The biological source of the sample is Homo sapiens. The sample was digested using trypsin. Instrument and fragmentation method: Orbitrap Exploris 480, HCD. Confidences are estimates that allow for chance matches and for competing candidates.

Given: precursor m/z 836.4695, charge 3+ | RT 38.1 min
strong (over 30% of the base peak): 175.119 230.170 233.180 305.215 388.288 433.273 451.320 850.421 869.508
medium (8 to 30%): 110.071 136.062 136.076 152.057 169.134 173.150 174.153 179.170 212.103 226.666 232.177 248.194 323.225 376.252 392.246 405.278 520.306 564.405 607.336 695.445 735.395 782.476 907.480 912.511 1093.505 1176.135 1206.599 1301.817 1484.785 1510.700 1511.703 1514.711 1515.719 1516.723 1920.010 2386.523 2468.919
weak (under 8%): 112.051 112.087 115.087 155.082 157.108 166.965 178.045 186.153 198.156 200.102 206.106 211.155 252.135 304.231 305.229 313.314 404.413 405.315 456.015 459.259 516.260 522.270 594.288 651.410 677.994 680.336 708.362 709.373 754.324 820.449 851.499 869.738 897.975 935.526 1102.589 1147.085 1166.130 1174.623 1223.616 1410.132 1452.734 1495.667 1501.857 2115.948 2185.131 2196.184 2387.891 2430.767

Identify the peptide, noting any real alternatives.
{"[+304.2071]-QSSQDNELK[+304.2071]SSMLK[+304.2071]": "almost certain"}

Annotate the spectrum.
y1	451.320
y2	564.405
y3	695.445
y4	782.476
y5	869.508
y6	1301.817
y6++	651.410
b1	433.273
b2	520.306
b3	607.336
b4	735.395
b5	850.421
b7	1093.505
b8	1206.599
y5-H2O	851.499
b11-H2O++	897.975
a1	405.278
cleaved tag	305.215

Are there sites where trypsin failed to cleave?
Missed sites: 1, after K9.

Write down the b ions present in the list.
b1, b2, b3, b4, b5, b7 and b8.

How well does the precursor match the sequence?
The calculated m/z comes out at 836.4700, for an error of -0.6 ppm.